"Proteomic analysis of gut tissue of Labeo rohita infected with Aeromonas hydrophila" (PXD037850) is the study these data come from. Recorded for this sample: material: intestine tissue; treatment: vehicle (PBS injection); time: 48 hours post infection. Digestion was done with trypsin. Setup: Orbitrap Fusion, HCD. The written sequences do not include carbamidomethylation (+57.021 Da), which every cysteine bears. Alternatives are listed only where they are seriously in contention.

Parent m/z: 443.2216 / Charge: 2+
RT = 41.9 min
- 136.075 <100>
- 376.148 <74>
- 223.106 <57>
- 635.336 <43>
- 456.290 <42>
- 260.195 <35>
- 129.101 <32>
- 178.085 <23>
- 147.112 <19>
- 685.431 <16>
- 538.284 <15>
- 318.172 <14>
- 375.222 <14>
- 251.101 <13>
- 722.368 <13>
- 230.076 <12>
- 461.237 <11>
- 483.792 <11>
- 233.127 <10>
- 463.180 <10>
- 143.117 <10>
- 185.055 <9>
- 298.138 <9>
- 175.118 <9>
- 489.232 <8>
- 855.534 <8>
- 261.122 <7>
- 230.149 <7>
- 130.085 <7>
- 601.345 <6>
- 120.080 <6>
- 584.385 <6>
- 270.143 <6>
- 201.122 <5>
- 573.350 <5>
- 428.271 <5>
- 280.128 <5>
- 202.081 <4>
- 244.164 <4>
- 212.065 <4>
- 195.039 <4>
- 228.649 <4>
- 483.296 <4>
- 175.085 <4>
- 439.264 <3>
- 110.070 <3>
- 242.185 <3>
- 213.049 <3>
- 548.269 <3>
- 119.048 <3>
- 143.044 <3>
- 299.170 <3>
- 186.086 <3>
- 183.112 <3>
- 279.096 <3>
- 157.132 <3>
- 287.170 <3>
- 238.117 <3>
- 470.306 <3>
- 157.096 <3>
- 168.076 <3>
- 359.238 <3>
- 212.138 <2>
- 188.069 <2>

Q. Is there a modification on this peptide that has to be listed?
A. Modifications to report: none.

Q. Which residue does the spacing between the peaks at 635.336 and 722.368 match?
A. Gap of 87.032 observed, consistent with residue mass 87.032 for serine (S).

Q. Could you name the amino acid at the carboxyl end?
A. Lysine (K).

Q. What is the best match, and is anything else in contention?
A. YSPYDIK (confident, 99%)

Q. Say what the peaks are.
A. 147.112: y1+ | 260.195: y2+ | 375.222: y3+ | 538.284: y4+ | 635.336: y5+ | 318.172: y5++ | 722.368: y6+ | 251.101: b2+ | 129.101: y1-H2O+ | 130.085: y1-NH3+ | 242.185: y2-H2O+ | 223.106: a2+ | 233.127: int. PY-CO | 261.122: int. PY | 279.096: int. YD | 376.148: int. PYD | 463.180: int. SPYD | 489.232: int. PYDI | 136.075: imm. Y

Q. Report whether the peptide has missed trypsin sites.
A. Missed cleavages: none.